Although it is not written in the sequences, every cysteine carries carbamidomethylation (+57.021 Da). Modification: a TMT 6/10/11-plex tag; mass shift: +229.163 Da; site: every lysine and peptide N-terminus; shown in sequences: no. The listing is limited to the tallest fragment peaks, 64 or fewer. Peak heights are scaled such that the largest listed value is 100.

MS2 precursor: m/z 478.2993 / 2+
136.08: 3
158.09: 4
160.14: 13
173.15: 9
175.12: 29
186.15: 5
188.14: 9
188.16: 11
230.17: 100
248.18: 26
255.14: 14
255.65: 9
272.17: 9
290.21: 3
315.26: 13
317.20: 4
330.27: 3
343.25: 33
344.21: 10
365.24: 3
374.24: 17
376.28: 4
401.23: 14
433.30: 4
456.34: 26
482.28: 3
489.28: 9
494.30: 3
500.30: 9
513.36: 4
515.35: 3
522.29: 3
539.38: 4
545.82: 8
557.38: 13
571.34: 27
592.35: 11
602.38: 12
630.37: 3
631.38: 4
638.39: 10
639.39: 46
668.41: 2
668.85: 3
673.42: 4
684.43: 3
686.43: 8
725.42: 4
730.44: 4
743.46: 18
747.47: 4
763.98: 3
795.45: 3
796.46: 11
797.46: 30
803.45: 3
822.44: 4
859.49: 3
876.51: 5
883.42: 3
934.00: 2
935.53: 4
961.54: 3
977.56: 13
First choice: NGVALPR [0.99]
Elemental formula: C39[13C]4H75N12[15N]O11
Calculated mass: 954.5814 Da
Error: +2.8 ppm
Share of listed intensity explained: 32%
Bonds covered: 6 of 6
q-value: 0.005
Protein: Tudor domain-containing protein 7 (TDRD7, Q8NHU6)
Residues: 20-26
Measured neutral mass: 954.584 Da
Order not shown by the fragments: none
Ions assigned: 158.09 y1-NH3; 175.12 y1; 230.17 cleaved tag; 255.14 y2-NH3; 272.17 y2; 344.21 b1; 401.23 b2; 500.30 b3; 571.34 b4; 684.43 b5

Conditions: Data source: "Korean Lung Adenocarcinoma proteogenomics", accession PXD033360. Source organism: Homo sapiens. Conditions of this sample: material: lung tissue; clinical group: never-smoker lung adenocarcinoma without EGFR or ALK alteration; extract: tryptic peptides, high-pH reversed-phase fraction, global proteome; fraction: 16. Enzyme: trypsin. Measured on Q Exactive (HCD).